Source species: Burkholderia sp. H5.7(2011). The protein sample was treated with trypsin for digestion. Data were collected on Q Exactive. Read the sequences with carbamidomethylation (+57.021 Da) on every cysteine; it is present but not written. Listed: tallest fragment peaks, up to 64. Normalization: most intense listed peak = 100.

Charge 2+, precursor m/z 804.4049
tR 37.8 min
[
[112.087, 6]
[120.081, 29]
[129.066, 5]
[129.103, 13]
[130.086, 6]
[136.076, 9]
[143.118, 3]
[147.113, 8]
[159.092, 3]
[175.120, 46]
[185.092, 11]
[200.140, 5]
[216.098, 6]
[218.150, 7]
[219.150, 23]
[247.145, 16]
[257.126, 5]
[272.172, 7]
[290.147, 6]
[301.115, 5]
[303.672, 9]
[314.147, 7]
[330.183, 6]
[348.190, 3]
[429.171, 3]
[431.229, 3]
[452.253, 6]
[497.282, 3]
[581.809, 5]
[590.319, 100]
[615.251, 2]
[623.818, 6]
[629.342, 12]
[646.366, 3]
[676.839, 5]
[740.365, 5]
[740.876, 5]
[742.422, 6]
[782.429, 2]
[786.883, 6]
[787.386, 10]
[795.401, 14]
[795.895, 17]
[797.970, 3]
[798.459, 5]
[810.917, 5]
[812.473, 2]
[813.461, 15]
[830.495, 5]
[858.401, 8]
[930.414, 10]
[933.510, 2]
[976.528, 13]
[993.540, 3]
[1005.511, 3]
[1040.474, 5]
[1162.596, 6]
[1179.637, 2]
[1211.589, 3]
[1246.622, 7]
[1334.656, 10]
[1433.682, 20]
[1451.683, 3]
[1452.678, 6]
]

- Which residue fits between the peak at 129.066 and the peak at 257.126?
  Here the gap is 128.060, a match for glutamine (Q) with its residue mass of 128.059.

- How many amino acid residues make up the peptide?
  It has 14 residues.

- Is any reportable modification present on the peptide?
  None to report.

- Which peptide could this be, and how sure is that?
  GAQGDWYALSLRDR
Match confidence: very high

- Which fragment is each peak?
  175.120 (y1), 290.147 (y2), 646.366 (y5), 830.495 (y7), 993.540 (y8), 497.282 (y8²⁺), 1179.637 (y9), 590.319 (y9²⁺), 740.365 (y12²⁺), 129.066 (b2), 257.126 (b3), 314.147 (b4), 429.171 (b5), 615.251 (b6), 1433.682 (b13), 629.342 (y5-NH3), 742.422 (y6-NH3), 812.473 (y7-H2O), 813.461 (y7-NH3), 976.528 (y8-NH3), 1162.596 (y9-NH3), 581.809 (y9-NH3²⁺), 1334.656 (y11-NH3), 795.401 (parent-H2O²⁺), 795.895 (parent-NH3²⁺), 301.115 (int(QGD)), 348.190 (int(YAL)), 112.087 (immonium R-NH3), 136.076 (immonium Y), 159.092 (immonium W)

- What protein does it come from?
  Iron ABC transporter substrate-binding protein (WI38_12960, A0A124L4C9, Burkholderia ubonensis), residues 118 to 131; the same sequence is also encoded elsewhere (other genes: 5).

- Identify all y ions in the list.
  y1, y2, y5, y7, y8, y9 and y12.

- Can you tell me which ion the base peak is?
  The peak at m/z 590.319 is y9²⁺: the last 9 residues (WYALSLRDR), charge 2+.